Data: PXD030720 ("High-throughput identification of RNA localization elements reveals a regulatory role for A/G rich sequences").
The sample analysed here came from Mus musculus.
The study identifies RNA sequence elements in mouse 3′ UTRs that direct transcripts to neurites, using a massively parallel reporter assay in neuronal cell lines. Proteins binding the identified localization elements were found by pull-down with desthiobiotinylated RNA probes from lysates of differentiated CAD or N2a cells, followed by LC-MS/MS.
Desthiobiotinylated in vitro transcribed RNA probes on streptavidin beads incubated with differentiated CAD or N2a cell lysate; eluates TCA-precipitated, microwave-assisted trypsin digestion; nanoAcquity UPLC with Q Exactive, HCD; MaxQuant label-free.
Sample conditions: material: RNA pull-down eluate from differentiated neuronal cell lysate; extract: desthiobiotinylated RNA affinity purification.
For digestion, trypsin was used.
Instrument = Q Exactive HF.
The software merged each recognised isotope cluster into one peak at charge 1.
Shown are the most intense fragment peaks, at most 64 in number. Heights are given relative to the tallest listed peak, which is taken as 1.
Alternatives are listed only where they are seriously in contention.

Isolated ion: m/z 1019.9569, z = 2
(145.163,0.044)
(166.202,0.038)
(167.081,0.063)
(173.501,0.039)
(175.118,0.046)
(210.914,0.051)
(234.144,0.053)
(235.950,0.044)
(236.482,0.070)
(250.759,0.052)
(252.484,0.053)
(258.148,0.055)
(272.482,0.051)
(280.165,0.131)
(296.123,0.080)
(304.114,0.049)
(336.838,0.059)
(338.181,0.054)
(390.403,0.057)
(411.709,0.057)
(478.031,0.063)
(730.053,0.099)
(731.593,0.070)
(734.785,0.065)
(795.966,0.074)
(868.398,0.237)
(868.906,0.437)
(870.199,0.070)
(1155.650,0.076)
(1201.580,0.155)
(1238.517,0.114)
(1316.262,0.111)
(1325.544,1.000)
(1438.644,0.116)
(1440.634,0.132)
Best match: SSEPSLLSNEEYMYAYR - 90%
Mods: none
Calculated monoisotopic mass: 2037.8990 Da
Explained intensity: 52%
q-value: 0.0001
Protein: DNA-binding protein Rfx5 (Rfx5, Q9JL61)
Protein positions: 77-93
Species: Mus musculus
Order not fixed by the main ion series: S1-E3, P4-L6, N9-A15
Assigned peaks:
(145.163,0.044) <?>
(166.202,0.038) <?>
(167.081,0.063) <?>
(173.501,0.039) <?>
(175.118,0.046) <y1>
(210.914,0.051) <?>
(234.144,0.053) <?>
(235.950,0.044) <?>
(236.482,0.070) <?>
(250.759,0.052) <?>
(252.484,0.053) <?>
(258.148,0.055) <?>
(272.482,0.051) <?>
(280.165,0.131) <?>
(296.123,0.080) <?>
(304.114,0.049) <b3>
(336.838,0.059) <?>
(338.181,0.054) <y2>
(390.403,0.057) <?>
(411.709,0.057) <?>
(478.031,0.063) <?>
(730.053,0.099) <?>
(731.593,0.070) <?>
(734.785,0.065) <?>
(795.966,0.074) <?>
(868.398,0.237) <y14++>
(868.906,0.437) <y14++ iso1>
(870.199,0.070) <?>
(1155.650,0.076) <?>
(1201.580,0.155) <?>
(1238.517,0.114) <y9>
(1316.262,0.111) <?>
(1325.544,1.000) <y10>
(1438.644,0.116) <y11>
(1440.634,0.132) <?>